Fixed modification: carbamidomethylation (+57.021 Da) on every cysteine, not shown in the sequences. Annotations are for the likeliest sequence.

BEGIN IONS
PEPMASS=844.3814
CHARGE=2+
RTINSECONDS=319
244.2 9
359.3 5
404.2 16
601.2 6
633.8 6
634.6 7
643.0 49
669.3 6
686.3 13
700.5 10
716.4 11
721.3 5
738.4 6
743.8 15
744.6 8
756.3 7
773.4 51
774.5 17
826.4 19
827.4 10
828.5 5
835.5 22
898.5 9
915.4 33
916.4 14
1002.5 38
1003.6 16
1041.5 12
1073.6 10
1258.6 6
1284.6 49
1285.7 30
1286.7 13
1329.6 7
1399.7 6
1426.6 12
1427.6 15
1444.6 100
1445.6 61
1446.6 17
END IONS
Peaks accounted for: 244.2 y2, 359.3 y3, 404.2 b4, 633.8 y14-H2O++, 643.0 y14++, 669.3 b7-NH3, 686.3 b7, 700.5 y15++, 716.4 y7, 743.8 y16++, 756.3 b8-NH3, 773.4 y8 or b8, 826.4 y9-H2O or b9-H2O, 835.5 prec-H2O++, 898.5 y10-NH3 or b10-NH3, 915.4 y10, 916.4 y10 13C, 1002.5 y11, 1003.6 y11 13C, 1073.6 y12, 1258.6 b14, 1284.6 y14, 1285.7 y14 13C, 1329.6 b15, 1399.7 y15, 1426.6 b16-H2O, 1427.6 b16-NH3, 1444.6 b16, 1445.6 b16 13C
Proposed sequence: NSSDPNASAAGGTQADPK [firm]
Modifications: none | Calculated mass: 1686.7445 Da | Precursor mass error: +2.2 ppm | Intensity explained: 86% | Backbone bonds with an ion: 10 of 17 | Source protein: Dynamin-1-like_protein (LINF_290029700, A0A6L0XJ11) | Protein positions: 514-531 | Organism: Leishmania infantum

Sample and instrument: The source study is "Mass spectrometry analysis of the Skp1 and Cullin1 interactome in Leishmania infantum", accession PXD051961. Sample: Leishmania infantum. Sample details: material: promastigote cells; genotype: 3xmyc-mCherry::CUL1 tagged; treatment: anti-myc pull-down, bait CUL1; extract: anti-myc immunoprecipitate, on-bead tryptic digest. Protease for the digest: trypsin. MS2 spectra: CID, acquired on LTQ Orbitrap Velos. Expect fragment mass errors of up to 0.5 m/z.